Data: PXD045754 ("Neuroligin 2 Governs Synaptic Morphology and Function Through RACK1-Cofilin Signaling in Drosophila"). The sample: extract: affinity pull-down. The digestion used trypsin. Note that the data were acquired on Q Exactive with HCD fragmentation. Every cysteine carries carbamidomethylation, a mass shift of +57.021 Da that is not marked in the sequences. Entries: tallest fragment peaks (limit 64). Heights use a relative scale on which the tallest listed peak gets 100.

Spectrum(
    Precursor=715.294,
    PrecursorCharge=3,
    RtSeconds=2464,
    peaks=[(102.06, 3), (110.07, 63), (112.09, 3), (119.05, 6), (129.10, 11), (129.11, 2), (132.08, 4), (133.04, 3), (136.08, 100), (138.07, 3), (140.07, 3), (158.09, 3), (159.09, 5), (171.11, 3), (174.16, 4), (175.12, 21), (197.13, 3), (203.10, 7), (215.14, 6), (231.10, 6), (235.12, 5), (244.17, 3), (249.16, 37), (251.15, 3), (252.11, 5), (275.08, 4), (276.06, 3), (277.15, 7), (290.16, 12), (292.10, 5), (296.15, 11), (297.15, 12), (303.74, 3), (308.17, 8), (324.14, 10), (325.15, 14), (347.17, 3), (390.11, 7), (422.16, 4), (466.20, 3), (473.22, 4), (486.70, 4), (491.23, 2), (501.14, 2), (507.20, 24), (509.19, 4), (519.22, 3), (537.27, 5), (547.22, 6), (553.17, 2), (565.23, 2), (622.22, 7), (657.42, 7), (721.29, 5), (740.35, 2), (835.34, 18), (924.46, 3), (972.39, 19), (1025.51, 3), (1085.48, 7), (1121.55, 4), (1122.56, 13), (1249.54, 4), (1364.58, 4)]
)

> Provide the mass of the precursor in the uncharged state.
Computed: 2142.860 Da. Method: (m/z − 1.00728) × 3.

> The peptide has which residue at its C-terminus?
The residue is arginine (R).

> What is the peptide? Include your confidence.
{"YLTENCDYLHNVDCGDR": "90%"}

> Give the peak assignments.
102.06: imm(E), 110.07: imm(H), 112.09: imm(R-NH3), 129.11: imm(R), 133.04: imm(C(cam)), 136.08: imm(Y), 158.09: y1-NH3+, 175.12: y1+, 197.13: internal LT-H2O, 203.10: internal TE-CO, 215.14: internal LT, 231.10: internal TE, 249.16: a2+, 251.15: internal LH, 252.11: internal HN, 275.08: internal NC, 276.06: internal CD, 277.15: b2+, 347.17: y3+, 390.11: internal NCD, 466.20: internal HNVD, 486.70: y8++, 507.20: y4+, 553.17: internal NCDY, 622.22: y5+, 721.29: y6+, 835.34: y7+, 972.39: y8+, 1085.48: y9+

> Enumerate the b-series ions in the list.
b2.

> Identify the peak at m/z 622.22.
m/z: 622.22 | Ion: y5+ | Description: the last 5 residues (DCGDR), charge 1+